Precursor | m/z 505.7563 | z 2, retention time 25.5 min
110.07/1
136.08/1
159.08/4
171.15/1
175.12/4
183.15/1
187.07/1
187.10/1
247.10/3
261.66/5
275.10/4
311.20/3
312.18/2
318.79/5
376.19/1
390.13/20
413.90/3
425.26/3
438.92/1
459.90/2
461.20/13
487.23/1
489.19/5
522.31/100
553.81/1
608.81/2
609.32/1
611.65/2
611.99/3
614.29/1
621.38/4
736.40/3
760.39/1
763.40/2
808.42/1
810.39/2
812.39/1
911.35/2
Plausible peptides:
1) (-17.03)-QYDVPLHR, 0.99
Modified residues: cyclisation to pyroglutamate on the N-terminus
Chemical formula: C46H67N13O13
Share of listed intensity explained: 79%
Backbone bonds with an ion: 6 of 7
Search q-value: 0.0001
Order not fixed by the main ion series: Q1-Y2
Assigned peaks: 175.12: y1+ | 312.18: y2+ | 425.26: y3+ | 522.31: y4+ | 261.66: y4++ | 621.38: y5+ | 736.40: y6+ | 275.10: b2+ | 390.13: b3+ | 489.19: b4+ | 247.10: a2+ | 461.20: a4+ | 110.07: imm H | 136.08: imm Y

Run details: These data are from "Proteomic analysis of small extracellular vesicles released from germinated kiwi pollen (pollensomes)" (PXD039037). Sample species: Actinidia chinensis. Sample conditions: material: extracellular vesicles from pollen; treatment: germinated pollen; medium: germination medium (10% sucrose, boric acid, calcium nitrate). The proteins were cleaved with trypsin. Spectra were acquired on TripleTOF 6600.